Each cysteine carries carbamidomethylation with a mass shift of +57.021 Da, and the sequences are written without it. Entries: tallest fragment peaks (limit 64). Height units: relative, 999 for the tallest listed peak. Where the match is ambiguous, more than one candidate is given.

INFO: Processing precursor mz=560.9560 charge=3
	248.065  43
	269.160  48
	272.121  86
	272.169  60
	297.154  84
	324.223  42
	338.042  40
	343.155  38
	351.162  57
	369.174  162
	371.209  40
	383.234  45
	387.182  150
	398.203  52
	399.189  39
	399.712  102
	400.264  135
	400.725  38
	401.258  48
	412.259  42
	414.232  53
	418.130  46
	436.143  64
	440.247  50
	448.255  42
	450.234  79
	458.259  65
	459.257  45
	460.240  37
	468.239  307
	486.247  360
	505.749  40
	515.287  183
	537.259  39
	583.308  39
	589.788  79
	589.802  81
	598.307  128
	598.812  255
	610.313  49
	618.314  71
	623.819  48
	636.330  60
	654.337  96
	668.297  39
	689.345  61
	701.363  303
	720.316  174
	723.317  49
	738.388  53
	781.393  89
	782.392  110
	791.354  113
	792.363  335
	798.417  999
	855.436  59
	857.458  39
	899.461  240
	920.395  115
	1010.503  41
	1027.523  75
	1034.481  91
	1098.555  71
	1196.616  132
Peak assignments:
  272.169 y2
  297.154 int. PAQ
  369.174 b4-H2O
  383.234 y3-NH3
  387.182 b4
  399.712 y6^2
  400.264 y3
  450.234 y7^2
  468.239 b5-H2O
  486.247 b5
  505.749 y8-NH3^2
  515.287 y4
  589.788 y10-NH3^2
  598.307 y10^2
  636.330 b7-H2O
  654.337 b7
  701.363 y5
  781.393 y6-NH3
  782.392 b8
  798.417 y6
  899.461 y7
  1010.503 y8-NH3
  1027.523 y8
  1098.555 y9
Sequence: PSTTVPAQTPWDKPR, probability 0.99
PTMs: none
Molecular formula: C75H117N21O23
Share of listed intensity explained: 58%
Bonds covered: 10 of 14
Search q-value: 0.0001
Measured neutral mass: 1679.846 Da
Specificity: one end was not made by the enzyme
Residues the ladder does not order: P1-T4, P14-R15

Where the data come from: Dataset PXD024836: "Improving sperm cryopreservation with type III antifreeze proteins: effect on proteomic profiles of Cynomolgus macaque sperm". Sample details: organism: Macaca fascicularis; material: sperm. Peptides were generated by digestion with trypsin. Instrument for these spectra: timsTOF Pro.